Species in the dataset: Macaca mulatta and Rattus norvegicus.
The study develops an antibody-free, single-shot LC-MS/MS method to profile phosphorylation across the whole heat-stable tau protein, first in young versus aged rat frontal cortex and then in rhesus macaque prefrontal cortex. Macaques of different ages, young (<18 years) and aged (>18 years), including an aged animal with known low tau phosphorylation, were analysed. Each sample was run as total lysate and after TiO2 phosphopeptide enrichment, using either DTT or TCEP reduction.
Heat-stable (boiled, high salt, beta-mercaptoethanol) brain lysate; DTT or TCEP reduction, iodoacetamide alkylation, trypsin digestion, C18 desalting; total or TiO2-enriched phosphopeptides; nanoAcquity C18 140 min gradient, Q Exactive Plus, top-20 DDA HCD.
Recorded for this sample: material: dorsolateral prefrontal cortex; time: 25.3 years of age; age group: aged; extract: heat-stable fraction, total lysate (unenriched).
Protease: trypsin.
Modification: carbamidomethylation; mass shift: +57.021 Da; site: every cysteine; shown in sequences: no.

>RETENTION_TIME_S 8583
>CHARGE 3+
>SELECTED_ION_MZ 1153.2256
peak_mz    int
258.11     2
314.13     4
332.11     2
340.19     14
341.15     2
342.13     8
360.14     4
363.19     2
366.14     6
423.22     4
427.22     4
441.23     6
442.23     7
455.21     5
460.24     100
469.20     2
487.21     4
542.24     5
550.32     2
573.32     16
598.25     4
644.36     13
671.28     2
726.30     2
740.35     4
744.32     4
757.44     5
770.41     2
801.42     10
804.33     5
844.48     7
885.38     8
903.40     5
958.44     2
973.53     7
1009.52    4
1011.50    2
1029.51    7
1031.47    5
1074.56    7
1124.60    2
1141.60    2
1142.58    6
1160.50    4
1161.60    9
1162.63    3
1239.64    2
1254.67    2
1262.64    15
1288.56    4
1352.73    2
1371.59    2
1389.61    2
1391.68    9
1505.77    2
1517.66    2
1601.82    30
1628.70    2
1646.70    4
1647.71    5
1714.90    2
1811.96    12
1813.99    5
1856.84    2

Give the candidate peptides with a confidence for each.
EETLSEDVQEGATGAEPLPLETSTESLALPESK - 0.99

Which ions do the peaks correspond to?
int(QE) 258.11, int(PES) 314.13, int(SED) 332.11, int(EPL) 340.19, b3-H2O 342.13, b3 360.14, y3 363.19, int(LPES) 427.22, int(PLET) 441.23, y4-H2O 442.23, b4-H2O 455.21, y4 460.24, b5-H2O 542.24, y5 573.32, y6 644.36, b6-H2O 671.28, y7 757.44, y15(2+) 801.42, b7 804.33, y8 844.48, b8-H2O 885.38, b8 903.40, y9 973.53, b9 1031.47, y10 1074.56, b10 1160.50, y11 1161.60, y12 1262.64, b12 1288.56, b13-H2O 1371.59, b13 1389.61, y13 1391.68, b15 1517.66, y15 1601.82, b16-H2O 1628.70, b16 1646.70, b16 isotope 1647.71, y16 1714.90, y17 1811.96, b18 1856.84